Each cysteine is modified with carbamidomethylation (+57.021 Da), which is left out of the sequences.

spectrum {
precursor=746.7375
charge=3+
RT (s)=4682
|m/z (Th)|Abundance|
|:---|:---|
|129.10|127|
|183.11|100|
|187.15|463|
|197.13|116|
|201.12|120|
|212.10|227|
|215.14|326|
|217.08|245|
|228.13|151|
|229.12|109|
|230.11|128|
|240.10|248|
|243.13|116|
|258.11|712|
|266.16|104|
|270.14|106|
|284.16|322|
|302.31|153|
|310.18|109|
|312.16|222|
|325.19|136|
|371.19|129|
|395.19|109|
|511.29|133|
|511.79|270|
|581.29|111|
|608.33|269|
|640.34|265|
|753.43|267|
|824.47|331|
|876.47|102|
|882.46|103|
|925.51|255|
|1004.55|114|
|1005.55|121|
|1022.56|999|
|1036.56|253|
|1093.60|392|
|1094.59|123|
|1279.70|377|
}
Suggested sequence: SSTLEVQTLSVAPTALENLHK
Match confidence: strong
Modifications: none; Monoisotopic mass: 2237.1903 Da; Precursor mass error: +0.2 ppm; Share of listed intensity explained: 72%; Bond coverage: 8 of 20; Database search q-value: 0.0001; From protein: Gasdermin-A (Gsdma, Q9EST1); Position in protein: 110-130; Species: Mus musculus; Precursor neutral mass: 2237.191 Da; Order not shown by the fragments: S1-L9, S10-V11, N18-K21
What each peak is:
511.29 y4
640.34 y5
753.43 y6
824.47 y7
925.51 y8
1022.56 y9
511.79 y9++
1093.60 y10
1279.70 y12
129.10 y1-H2O
266.16 y2-H2O
1004.55 y9-H2O
258.11 b3-H2O
371.19 b4-H2O
183.11 int LS-H2O
187.15 int TL-CO
197.13 int TL-H2O
201.12 int LS
212.10 int QT-H2O
215.14 int TL
228.13 int VQ
229.12 int EV
230.11 int QT
243.13 int LE
270.14 int APT
1005.55 y9-H2O isotope

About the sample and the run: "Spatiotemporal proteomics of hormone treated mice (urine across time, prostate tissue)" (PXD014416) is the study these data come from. The specimen is from Mus musculus. Digestion of the proteins employed trypsin. Setup: Q Exactive, HCD.